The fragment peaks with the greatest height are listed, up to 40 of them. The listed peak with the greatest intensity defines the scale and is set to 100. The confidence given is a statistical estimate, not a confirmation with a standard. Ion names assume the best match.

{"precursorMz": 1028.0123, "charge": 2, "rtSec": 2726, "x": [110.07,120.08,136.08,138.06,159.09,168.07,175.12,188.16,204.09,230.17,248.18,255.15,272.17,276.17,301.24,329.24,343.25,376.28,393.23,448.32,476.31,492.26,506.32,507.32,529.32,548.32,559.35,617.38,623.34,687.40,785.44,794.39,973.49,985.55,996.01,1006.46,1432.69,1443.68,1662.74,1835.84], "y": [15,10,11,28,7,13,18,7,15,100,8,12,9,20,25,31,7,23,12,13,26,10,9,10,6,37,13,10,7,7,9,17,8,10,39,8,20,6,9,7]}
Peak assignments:
ion	m/z
y(1)	175.12
y(2)	272.17
y(4)	548.32
y(6)	794.39
y(12)	1432.69
b(1)	329.24
b(2)	476.31
b(3)	623.34
y(2)-NH3	255.15
b(3)-CH4SO	559.35
b(5)-CH4SO	785.44
a(1)	301.24
a(2)	448.32
precursor-CH4SO++	996.01
imm. F	120.08
imm. Y	136.08
intact tag	230.17
Possible sequences:
1. [TMT6plex]-VFM[Oxidation]PEVTPDMDYLPR: confident
PTMs: a TMT 6/10/11-plex tag on the N-terminus and oxidation on M3; Elemental formula: C90[13C]4H144N19[15N]O27S2; Precursor error: +2.2 ppm; Explained intensity: 61%; Protein match: Proteoglycan 4 (PRG4, Q92954); Organism: Homo sapiens

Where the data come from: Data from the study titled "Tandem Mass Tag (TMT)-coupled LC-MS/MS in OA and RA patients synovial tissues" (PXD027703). This sample is of Homo sapiens origin. Conditions of this sample: run type: fraction series; material: synovial tissue; mixed groups: rheumatoid arthritis pools and osteoarthritis pools; extract: high pH reversed-phase peptide fraction. Protease: trypsin. MS2 spectra: HCD, acquired on Q Exactive.